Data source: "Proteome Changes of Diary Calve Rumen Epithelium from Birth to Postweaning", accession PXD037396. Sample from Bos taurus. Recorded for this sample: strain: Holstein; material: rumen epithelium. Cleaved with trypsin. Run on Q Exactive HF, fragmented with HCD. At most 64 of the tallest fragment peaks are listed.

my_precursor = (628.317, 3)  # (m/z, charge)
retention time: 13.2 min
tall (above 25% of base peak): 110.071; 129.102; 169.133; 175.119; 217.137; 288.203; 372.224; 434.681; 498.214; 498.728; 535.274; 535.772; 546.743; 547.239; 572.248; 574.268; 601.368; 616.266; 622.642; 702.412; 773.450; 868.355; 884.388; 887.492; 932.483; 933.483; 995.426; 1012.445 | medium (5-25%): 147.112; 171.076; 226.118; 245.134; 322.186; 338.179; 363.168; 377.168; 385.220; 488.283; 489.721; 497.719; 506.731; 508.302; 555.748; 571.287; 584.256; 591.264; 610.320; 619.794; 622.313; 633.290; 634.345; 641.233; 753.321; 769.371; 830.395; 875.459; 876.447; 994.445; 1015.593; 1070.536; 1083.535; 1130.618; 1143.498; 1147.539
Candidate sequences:
1. GRSEADHDKNATIAELR: 99%
Modified residues: none; Matched intensity: 49%; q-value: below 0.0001; Source protein: Desmoplakin (DSP, E1BKT9); Residues: 1747-1763; Protein's organism: Bos taurus; Observed mass: 1881.929 Da; Stretches of unproven order: G1-D6, A14-E15
Fragment assignments: 175.119 y1, 288.203 y2, 488.283 y4, 601.368 y5, 702.412 y6, 773.450 y7, 887.492 y8, 1015.593 y9, 508.302 y9²⁺, 1130.618 y10, 634.345 y11²⁺, 616.266 b6, 753.321 b7, 377.168 b7²⁺, 868.355 b8, 434.681 b8²⁺, 498.728 b9²⁺, 555.748 b10²⁺, 591.264 b11²⁺, 489.721 b9-H2O²⁺, 546.743 b10-H2O²⁺, 547.239 b10-NH3²⁺, 622.313 precursor-H2O³⁺, 622.642 precursor-NH3³⁺, 110.071 Imm-H